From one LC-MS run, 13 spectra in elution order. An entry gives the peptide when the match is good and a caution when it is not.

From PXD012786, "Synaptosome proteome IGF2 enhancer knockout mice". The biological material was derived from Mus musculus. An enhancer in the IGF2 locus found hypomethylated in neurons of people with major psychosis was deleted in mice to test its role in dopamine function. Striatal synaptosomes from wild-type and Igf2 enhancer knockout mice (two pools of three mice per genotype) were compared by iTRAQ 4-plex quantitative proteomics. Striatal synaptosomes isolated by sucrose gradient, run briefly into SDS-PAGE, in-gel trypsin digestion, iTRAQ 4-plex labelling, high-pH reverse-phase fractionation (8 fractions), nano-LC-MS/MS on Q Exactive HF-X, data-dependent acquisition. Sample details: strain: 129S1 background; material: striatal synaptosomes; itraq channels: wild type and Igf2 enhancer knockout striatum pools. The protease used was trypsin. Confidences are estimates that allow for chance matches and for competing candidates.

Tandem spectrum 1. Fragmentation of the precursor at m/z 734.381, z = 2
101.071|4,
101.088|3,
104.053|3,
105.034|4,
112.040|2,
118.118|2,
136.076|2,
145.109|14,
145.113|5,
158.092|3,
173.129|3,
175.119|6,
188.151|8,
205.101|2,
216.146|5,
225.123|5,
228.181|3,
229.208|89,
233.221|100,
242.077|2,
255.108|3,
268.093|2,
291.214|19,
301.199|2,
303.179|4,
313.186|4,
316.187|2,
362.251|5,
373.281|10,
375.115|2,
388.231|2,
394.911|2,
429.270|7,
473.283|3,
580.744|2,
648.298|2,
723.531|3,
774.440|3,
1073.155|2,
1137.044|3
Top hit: (+144.10)-ASLGSDDSTQAK(+144.10)
Match probability: 70%
Explained peaks: 101.071 (imm(Q)), 145.109 (tag ion), 188.151 (a1), 216.146 (b1), 291.214 (y1), 303.179 (b2), 362.251 (y2), 473.283 (b4)

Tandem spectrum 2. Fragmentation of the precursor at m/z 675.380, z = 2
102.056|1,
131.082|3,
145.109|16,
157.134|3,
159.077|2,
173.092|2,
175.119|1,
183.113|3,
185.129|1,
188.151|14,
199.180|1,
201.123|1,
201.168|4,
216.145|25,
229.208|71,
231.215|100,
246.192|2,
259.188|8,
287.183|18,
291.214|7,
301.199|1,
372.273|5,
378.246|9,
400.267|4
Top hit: (+144.10)-AAIISAEGDSK(+144.10)
Match probability: 60%
Explained peaks: 102.056 (imm(E)), 145.109 (tag ion), 188.151 (a1), 216.145 (b1), 259.188 (a2), 287.183 (b2), 291.214 (y1), 372.273 (a3), 378.246 (y2), 400.267 (b3)

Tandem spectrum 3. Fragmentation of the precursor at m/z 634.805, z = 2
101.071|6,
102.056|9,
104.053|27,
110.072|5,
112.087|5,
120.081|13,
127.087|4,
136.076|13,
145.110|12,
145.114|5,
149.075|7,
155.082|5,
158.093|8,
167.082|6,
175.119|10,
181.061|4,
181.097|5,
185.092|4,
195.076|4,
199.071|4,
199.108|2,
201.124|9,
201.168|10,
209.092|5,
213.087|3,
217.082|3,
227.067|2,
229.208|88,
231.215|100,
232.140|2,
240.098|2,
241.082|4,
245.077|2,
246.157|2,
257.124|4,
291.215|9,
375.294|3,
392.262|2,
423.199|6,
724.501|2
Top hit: no reliable match

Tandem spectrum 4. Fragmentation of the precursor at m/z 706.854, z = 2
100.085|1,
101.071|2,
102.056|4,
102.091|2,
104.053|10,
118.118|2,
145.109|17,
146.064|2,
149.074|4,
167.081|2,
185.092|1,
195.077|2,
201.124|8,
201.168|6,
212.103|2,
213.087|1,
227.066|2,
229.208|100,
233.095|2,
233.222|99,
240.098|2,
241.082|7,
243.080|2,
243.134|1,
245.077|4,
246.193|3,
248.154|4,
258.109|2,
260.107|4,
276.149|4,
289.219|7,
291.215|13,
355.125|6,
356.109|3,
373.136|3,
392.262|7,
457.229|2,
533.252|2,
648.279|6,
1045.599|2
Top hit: (+144.10)-MQEDIEMTK(+144.10)
Match probability: 90%
Modifications: an iTRAQ 4-plex tag on the N-terminus and an iTRAQ 4-plex tag on K9; Molecular formula: C53[13C]6H101N13[15N]2O20S2; Monoisotopic mass: 1411.6931 Da; Order not shown by the fragments: Q2-E3, I5-M7
Explained peaks: 101.071 (imm(Q)), 102.056 (imm(E)), 104.053 (imm(M)), 145.109 (tag ion), 248.154 (a1), 276.149 (b1), 291.215 (y1), 392.262 (y2), 533.252 (b3), 648.279 (b4)

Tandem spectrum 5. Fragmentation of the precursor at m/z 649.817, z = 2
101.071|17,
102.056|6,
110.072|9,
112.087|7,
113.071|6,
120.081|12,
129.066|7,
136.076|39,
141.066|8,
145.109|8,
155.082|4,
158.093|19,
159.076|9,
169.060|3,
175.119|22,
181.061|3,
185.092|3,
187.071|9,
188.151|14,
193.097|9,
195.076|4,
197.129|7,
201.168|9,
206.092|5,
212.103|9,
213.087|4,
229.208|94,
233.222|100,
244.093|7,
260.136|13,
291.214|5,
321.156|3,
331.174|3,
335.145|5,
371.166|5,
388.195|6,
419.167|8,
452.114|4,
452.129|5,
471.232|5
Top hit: (+144.10)-DAGM(+15.99)QLQGYR
Match probability: 35%
Explained peaks: 101.071 (imm(Q)), 112.087 (imm(R-NH3)), 136.076 (imm(Y)), 145.109 (tag ion), 158.093 (y1-NH3), 175.119 (y1), 260.136 (b1), 321.156 (y2-NH3), 331.174 (b2), 388.195 (b3), 471.232 (b4-CH4SO)

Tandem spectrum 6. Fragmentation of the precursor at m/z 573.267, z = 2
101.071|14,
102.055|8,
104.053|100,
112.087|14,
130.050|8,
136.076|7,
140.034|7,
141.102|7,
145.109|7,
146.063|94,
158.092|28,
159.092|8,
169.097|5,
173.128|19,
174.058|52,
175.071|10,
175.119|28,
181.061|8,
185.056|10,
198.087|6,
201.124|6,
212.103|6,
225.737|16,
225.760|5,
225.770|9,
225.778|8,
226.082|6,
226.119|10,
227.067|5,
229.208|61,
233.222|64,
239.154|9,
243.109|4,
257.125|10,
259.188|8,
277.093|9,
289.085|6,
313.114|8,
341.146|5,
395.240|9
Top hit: unassigned

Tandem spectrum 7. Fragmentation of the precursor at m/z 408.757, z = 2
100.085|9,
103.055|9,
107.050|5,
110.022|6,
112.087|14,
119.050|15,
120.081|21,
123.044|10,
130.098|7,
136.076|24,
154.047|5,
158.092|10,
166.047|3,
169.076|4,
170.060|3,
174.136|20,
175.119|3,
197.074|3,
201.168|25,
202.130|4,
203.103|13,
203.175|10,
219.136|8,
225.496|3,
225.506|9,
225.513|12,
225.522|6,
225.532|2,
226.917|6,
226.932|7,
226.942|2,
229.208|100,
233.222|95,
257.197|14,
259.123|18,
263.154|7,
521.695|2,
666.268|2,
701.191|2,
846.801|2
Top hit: no reliable match

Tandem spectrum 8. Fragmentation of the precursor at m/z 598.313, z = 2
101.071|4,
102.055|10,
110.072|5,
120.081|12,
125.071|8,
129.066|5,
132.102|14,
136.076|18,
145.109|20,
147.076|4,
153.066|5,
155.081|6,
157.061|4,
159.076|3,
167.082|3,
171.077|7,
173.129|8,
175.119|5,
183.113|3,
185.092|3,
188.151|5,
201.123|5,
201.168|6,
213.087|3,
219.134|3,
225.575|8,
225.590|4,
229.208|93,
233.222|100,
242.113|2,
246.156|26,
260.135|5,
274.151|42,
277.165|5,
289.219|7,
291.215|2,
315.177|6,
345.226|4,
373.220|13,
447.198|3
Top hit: (+144.10)-EVLDSTTSSL
Match probability: 40%
Explained peaks: 102.055 (imm(E)), 132.102 (y1), 145.109 (tag ion), 201.123 (y2-H2O), 219.134 (y2), 246.156 (a1), 274.151 (b1), 345.226 (a2), 373.220 (b2)

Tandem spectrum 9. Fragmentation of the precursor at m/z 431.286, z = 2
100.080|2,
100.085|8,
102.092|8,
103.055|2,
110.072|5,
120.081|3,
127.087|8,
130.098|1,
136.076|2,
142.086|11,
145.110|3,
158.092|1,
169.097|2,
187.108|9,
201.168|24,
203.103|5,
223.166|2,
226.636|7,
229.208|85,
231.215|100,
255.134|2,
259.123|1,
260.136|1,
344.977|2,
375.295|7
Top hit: unidentified

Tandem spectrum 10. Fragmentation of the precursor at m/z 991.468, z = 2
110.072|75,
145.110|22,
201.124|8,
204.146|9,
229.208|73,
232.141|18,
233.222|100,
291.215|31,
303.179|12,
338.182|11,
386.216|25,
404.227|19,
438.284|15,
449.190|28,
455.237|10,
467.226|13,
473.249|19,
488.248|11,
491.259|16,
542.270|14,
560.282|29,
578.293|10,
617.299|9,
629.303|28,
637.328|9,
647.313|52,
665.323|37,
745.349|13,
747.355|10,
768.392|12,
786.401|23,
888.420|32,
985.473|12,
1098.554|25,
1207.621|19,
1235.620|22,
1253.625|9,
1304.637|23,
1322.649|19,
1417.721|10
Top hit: (+144.10)-SATSSSPGS(+79.97)PIHSLETSL
Match probability: 98%
Modifications: an iTRAQ 4-plex tag on the N-terminus and phosphorylation on S9; Molecular formula: C77[13C]3H133N21[15N]O34P; Monoisotopic mass: 1980.9163 Da; Order not shown by the fragments: P7-I11, H12-L18
Explained peaks: 110.072 (imm(H)), 145.110 (tag ion), 201.124 (y2-H2O), 204.146 (a1), 232.141 (b1), 303.179 (b2), 338.182 (internal-IHS), 386.216 (b3-H2O), 404.227 (b3), 467.226 (internal-HSLE), 473.249 (b4-H2O), 491.259 (b4), 560.282 (b5-H2O), 578.293 (b5), 637.328 (a6), 647.313 (b6-H2O), 665.323 (b6), 768.392 (y7-H2O), 786.401 (y7), 888.420 (b9-H3PO4), 985.473 (b10-H3PO4), 1098.554 (b11-H3PO4), 1235.620 (b12-H3PO4), 1322.649 (b13-H3PO4)

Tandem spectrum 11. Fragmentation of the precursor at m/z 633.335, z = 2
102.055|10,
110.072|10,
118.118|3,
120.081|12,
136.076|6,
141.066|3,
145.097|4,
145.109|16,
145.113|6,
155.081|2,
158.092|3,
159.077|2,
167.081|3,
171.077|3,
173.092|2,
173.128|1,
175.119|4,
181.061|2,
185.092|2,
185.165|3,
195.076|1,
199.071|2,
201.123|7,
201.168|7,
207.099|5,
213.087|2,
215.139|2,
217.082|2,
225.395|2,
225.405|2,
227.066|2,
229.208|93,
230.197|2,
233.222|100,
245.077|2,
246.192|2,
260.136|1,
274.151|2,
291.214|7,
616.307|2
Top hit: unassigned

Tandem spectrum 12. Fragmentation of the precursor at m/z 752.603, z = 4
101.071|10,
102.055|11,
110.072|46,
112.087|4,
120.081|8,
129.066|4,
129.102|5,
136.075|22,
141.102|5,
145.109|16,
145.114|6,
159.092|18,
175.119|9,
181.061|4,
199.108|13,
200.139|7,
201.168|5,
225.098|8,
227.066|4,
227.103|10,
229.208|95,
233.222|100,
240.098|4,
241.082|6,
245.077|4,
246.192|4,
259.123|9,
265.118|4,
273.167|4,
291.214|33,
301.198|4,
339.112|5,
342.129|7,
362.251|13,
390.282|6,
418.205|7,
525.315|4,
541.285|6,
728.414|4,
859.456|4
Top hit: (+144.10)-QREPTMQWQEDPEPEDENVYAK(+144.10)
Match probability: 60%
Explained peaks: 101.071 (imm(Q)), 102.055 (imm(E)), 112.087 (imm(R-NH3)), 136.075 (imm(Y)), 145.109 (tag ion), 159.092 (imm(W)), 273.167 (b1), 291.214 (y1), 362.251 (y2), 525.315 (y3), 541.285 (b3-NH3)

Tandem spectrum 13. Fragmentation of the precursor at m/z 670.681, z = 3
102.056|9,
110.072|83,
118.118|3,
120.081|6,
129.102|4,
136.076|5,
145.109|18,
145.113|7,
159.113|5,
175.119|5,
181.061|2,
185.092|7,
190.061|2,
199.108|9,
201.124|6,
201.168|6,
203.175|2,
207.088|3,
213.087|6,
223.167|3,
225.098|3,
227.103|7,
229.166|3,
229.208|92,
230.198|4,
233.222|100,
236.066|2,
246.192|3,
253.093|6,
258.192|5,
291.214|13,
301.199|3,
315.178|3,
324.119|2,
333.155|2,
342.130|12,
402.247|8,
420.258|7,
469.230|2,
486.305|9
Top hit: unknown